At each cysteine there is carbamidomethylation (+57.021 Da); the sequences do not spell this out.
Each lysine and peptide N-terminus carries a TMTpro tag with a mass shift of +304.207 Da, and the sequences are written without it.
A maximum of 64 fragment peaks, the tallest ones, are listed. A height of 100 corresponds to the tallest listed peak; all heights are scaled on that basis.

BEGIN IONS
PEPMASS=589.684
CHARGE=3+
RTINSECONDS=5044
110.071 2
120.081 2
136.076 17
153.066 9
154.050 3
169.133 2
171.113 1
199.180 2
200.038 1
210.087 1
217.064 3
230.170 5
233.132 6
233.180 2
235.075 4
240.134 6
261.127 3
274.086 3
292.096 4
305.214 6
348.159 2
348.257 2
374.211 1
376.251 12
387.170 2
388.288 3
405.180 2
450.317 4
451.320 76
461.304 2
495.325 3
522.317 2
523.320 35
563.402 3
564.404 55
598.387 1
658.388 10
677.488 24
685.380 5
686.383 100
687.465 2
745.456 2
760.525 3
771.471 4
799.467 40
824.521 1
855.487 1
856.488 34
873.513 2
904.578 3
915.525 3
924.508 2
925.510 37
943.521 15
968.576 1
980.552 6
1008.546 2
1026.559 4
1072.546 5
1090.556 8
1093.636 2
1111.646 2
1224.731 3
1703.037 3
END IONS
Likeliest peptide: AFYLGSM[+15.9949]LIK - high
Calculated mass: 1766.0298 Da; Intensity explained: 87%; Residues whose order the peaks leave open: none
Peaks accounted for: 686.383 = b3 | 451.320 = y1 | 564.404 = y2 | 799.467 = b4 | 925.510 = b6-H2O | 523.320 = b2 | 856.488 = b5 | 677.488 = y3 | 136.076 = imm(Y) | 943.521 = b6 | 376.251 = b1 | 658.388 = a3 | 1090.556 = b7 | 233.132 = int(M[+15.9949]L-CO) | 305.214 = tag ion | 1072.546 = b7-H2O | 771.471 = a4 | 292.096 = int(GSM[+15.9949]) | 235.075 = int(SM[+15.9949]) | 1026.559 = b7-CH4SO | 915.525 = a6 | 217.064 = int(SM[+15.9949]-H2O) | 274.086 = int(GSM[+15.9949]-H2O) | 760.525 = y4-CH4SO | 495.325 = a2 | 261.127 = int(M[+15.9949]L) | 904.578 = y6-CH4SO | 120.081 = imm(F) | 348.159 = int(SM[+15.9949]L) | 348.257 = a1 | 405.180 = int(LGSM[+15.9949]) | 824.521 = y4 | 171.113 = int(LG) | 374.211 = int(M[+15.9949]LI) | 968.576 = y6

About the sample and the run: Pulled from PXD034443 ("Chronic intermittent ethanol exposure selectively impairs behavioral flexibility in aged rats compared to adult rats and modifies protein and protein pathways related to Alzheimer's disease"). The sample originates from Rattus norvegicus. Recorded for this sample: material: hippocampus; time: young adult (8 weeks old at start); tmt mix: ethanol gavage and water gavage rats; fraction: 23. Digestion was done with trypsin. Instrument used: Q Exactive HF.